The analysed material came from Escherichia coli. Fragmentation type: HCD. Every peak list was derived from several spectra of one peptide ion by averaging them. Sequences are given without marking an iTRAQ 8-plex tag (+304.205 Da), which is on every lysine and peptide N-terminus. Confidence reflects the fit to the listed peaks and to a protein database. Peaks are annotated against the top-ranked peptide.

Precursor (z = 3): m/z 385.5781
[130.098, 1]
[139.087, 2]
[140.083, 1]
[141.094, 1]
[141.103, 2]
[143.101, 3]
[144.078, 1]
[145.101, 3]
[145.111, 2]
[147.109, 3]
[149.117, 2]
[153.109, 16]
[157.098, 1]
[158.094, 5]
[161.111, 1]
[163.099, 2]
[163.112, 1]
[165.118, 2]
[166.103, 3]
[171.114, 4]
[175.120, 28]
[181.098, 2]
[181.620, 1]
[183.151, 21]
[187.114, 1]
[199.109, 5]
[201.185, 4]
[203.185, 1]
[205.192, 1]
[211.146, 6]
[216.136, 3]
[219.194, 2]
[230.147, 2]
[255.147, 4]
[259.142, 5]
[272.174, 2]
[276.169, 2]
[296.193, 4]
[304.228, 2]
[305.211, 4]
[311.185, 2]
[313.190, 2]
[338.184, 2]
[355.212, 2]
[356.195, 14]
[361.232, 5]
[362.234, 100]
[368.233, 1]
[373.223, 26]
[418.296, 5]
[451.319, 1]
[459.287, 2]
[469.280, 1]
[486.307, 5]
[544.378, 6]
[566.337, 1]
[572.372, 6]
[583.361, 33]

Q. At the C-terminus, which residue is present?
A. That is arginine (R).

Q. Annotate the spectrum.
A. {"175.120": "y1 +R", "276.169": "y2 +T", "373.223": "y3 +P", "187.114": "y3^2+", "486.307": "y4 +L", "583.361": "y5 +P", "362.234": "b1 +G", "459.287": "b2 +P", "572.372": "b3 +I", "158.094": "y1-NH3", "259.142": "y2-NH3", "355.212": "y3-H2O", "356.195": "y3-NH3", "469.280": "y4-NH3", "566.337": "y5-NH3", "544.378": "a3", "171.114": "internal PT-CO", "181.098": "internal PT-H2O", "183.151": "internal PI-CO", "199.109": "internal PT", "211.146": "internal PI", "305.211": "whole tag"}

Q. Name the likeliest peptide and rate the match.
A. {"GPIPLPTR": "high"}